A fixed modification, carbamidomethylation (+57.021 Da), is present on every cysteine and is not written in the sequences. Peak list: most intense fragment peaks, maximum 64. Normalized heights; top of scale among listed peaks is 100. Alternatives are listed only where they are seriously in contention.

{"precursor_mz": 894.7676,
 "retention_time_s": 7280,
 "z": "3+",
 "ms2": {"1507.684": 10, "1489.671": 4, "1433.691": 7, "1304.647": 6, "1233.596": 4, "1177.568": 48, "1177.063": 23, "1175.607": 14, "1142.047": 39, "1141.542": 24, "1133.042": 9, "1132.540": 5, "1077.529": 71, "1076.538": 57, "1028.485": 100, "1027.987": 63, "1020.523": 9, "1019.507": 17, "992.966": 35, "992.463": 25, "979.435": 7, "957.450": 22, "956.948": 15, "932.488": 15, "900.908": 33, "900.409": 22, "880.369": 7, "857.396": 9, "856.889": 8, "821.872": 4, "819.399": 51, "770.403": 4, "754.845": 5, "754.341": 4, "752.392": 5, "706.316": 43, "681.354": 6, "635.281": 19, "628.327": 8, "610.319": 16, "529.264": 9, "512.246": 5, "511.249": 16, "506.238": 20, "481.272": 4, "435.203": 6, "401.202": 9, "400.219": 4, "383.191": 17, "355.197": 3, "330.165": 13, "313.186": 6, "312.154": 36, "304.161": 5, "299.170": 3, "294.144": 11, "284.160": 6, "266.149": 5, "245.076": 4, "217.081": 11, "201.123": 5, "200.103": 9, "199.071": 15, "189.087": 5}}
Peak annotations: y2 +ER = 304.161, y3 +M = 435.203, y4 +A = 506.238, y5 +E = 635.281, y6 +A = 706.316, y7 +I = 819.399, y8 +L = 932.488, y9 +S = 1019.507, y10 +G = 1076.538, y11 +V = 1175.607, y12 +E = 1304.647, y13 +E = 1433.691, y16++ +AAD[+21.9819] = 856.889, y17++ +S = 900.409, y18++ +I = 956.948, y19++ +A = 992.463, y20++ +A = 1027.987, y21++ +V = 1077.529, y22++ +Q = 1141.542, y23++ +A = 1177.063, b2 +ES = 217.081, b3 +I = 330.165, b4 +A = 401.202, b5 +Q = 529.264, b6 +V = 628.327, b8 +AA = 770.403, b15 = 1507.684, y22-H2O++ = 1132.540, y22-NH3++ = 1133.042, b2-H2O = 199.071, b3-H2O = 312.154, b4-H2O = 383.191, b5-H2O = 511.249, b6-H2O = 610.319, b7-H2O = 681.354, b8-H2O = 752.392, b15-H2O = 1489.671, a2 = 189.087, AQ internal = 200.103, SI internal = 201.123, AQV internal = 299.170, IAQ internal = 313.186, SIAQ internal = 400.219, y16++ 13C = 857.396, y17++ 13C = 900.908, y18++ 13C = 957.450, y19++ 13C = 992.966, y20++ 13C = 1028.485, y22++ 13C = 1142.047, y23++ 13C = 1177.568
Top candidate: ESIAQVAAISAADEEVGSLIAEAMER + a sodium ion in place of a proton (+21.982 Da) (site open) (very likely, 90%)
Neutral mass: 2681.281 Da

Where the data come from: Organisms in this study: Escherichia coli and Bacillus subtilis subsp. subtilis 6051-HGW. Proteins were cut into peptides with trypsin. Spectra were acquired by HCD fragmentation; the instrument was Q Exactive Plus.